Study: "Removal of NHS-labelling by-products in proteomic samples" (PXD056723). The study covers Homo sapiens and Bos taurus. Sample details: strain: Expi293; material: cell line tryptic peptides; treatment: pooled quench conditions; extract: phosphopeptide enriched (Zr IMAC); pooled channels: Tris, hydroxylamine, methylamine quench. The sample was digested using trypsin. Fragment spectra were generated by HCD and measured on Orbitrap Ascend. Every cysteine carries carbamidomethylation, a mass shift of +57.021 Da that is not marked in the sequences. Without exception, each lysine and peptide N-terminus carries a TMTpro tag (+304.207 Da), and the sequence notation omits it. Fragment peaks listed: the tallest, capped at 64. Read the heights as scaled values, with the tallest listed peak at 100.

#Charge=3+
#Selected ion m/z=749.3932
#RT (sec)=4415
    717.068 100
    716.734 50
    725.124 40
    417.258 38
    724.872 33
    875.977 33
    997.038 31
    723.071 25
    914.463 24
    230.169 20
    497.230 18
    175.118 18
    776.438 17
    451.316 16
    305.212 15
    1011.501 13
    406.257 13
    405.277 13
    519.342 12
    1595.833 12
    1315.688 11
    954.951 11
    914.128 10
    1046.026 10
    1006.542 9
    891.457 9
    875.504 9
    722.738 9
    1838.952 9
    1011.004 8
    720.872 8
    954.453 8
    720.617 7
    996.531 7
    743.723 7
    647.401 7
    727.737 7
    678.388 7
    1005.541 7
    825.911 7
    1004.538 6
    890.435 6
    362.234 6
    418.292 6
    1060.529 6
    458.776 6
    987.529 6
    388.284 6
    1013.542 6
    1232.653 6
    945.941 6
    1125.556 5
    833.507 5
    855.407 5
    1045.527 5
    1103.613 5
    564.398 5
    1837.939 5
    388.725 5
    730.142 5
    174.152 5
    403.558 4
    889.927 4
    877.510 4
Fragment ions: 717.068: precursor-H3PO4³⁺ isotope; 716.734: precursor-H3PO4³⁺; 417.258: y4²⁺; 175.118: y1; 305.212: intact tag; 1315.688: b9-H3PO4; 891.457: b5; 743.723: precursor-NH3³⁺; 1005.541: b6 isotope; 1004.538: b6; 458.776: y5-H3PO4²⁺; 987.529: b6-NH3; 1232.653: b8; 1125.556: y6-H2O; 833.507: y4; 1103.613: b7
Sequence: ANSWQLVET[Phospho]PEKR
Est. probability: 99%
Other possibilities: none in contention
Modifications: phosphorylation on T9 | Molecular formula: C84[13C]14H159N22[15N]4O31P | Calculated monoisotopic mass: 2245.1753 Da | Bond coverage: 6 of 12 | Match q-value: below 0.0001 | Measured neutral mass: 2245.158 Da | Residues whose order the peaks leave open: A1-Q5, P10-K12